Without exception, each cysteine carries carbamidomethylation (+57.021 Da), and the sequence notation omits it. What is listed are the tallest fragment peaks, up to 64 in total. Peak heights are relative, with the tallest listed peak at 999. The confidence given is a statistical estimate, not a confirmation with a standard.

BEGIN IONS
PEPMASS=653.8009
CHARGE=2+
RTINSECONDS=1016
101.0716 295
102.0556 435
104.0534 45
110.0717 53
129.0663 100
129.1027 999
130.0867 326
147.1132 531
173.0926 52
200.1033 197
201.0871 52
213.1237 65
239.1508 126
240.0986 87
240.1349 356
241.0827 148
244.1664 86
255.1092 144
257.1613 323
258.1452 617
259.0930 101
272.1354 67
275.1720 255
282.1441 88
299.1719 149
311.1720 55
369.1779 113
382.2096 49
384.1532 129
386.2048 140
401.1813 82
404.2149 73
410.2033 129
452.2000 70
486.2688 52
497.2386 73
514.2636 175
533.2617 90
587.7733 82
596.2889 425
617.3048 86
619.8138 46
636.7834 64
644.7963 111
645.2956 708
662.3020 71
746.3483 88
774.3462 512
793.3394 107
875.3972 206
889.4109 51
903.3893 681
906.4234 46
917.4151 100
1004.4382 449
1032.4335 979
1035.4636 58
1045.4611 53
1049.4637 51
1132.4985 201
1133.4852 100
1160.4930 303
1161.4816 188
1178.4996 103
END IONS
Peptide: DREIMEEEQK (confidence 0.99)
Mods: none; Elemental formula: C52H87N15O22S; Monoisotopic mass: 1305.5871 Da; Precursor mass error: +0.1 ppm; Cleavages seen: 9 of 9; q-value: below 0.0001; Neutral mass: 1305.587 Da; Stretches of unproven order: none
Peak assignments:
- 147.1132: y1
- 275.1720: y2
- 404.2149: y3
- 533.2617: y4
- 662.3020: y5
- 793.3394: y6
- 906.4234: y7
- 1035.4636: y8
- 596.2889: y9++
- 272.1354: b2
- 401.1813: b3
- 514.2636: b4
- 774.3462: b6
- 903.3893: b7
- 452.2000: b7++
- 1032.4335: b8
- 1160.4930: b9
- 129.1027: y1-H2O
- 130.0867: y1-NH3
- 257.1613: y2-H2O
- 258.1452: y2-NH3
- 386.2048: y3-H2O
- 587.7733: y9-NH3++
- 255.1092: b2-NH3
- 384.1532: b3-NH3
- 497.2386: b4-NH3
- 486.2688: a4
- 746.3483: a6
- 875.3972: a7
- 1004.4382: a8
- 1132.4985: a9
- 644.7963: precursor-H2O++
- 241.0827: EE-H2O internal
- 259.0930: EE internal
- 101.0716: imm Q
- 102.0556: imm E
- 104.0534: imm M

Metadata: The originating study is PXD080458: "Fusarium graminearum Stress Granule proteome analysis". The sample material stems from Fusarium graminearum. The protein sample was treated with trypsin for digestion. Run on Q Exactive.